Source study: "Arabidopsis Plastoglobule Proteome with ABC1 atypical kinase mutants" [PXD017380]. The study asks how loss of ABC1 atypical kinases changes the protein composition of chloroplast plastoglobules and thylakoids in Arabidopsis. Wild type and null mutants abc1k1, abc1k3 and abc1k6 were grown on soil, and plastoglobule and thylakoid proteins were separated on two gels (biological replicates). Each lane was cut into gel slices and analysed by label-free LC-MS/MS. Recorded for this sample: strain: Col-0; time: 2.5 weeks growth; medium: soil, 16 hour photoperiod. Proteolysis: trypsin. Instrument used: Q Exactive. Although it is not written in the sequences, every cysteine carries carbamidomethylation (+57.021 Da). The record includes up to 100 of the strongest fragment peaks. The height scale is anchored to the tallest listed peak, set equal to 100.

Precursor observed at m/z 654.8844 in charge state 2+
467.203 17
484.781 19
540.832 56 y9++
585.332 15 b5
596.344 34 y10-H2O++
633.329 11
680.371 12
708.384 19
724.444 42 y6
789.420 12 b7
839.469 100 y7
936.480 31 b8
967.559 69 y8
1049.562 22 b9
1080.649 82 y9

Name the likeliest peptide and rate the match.
VELKDGFFILK (confidence 99%)

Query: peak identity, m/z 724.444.
The peak at m/z 724.444 is y6: the last 6 residues (GFFILK), charge 1+.

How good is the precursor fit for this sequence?
The mass error is +4.1 ppm, as the calculated m/z is 654.8817.

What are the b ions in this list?
b5, b7, b8 and b9.